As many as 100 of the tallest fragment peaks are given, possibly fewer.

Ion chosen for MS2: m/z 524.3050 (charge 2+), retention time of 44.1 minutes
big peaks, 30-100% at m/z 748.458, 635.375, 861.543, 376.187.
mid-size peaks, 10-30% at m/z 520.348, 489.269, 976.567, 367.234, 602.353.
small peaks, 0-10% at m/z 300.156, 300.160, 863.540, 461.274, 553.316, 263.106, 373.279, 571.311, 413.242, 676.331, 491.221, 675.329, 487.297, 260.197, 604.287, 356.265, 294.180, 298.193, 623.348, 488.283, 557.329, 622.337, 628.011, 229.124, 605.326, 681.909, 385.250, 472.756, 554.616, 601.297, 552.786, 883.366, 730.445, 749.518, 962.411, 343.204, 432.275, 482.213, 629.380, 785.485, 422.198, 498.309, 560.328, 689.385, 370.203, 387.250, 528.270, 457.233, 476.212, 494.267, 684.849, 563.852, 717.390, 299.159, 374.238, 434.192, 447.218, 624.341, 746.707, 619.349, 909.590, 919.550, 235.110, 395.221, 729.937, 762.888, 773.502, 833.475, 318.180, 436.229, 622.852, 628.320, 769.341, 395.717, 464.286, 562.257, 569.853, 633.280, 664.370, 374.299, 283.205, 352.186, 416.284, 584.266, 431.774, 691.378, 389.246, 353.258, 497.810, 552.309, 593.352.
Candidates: {"ADLIDFLIK": "near certain"}
Formula: C50H82N10O14
Calculated mass: 1046.6012 Da
Precursor error: -5.5 ppm
Explained intensity: 64%
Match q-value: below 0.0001
Residues the ladder does not order: I8-K9
Labelled peaks:
* 748.46 = y6
* 635.38 = y5
* 861.54 = y7
* 376.19 = int(IDF)
* 520.35 = y4
* 489.27 = int(LIDF)
* 976.57 = y8
* 300.16 = b3
* 373.28 = y3
* 413.24 = b4
* 675.33 = b6
* 260.20 = y2
* 730.45 = y6-18
* 528.27 = b5
* 395.22 = b4-18

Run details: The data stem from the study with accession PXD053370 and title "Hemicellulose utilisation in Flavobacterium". The sample is from Flavobacterium sp. F52. Sample conditions: material: whole cells; medium: minimal A medium with glucose. Protease used: trypsin. Recorded on Orbitrap Fusion.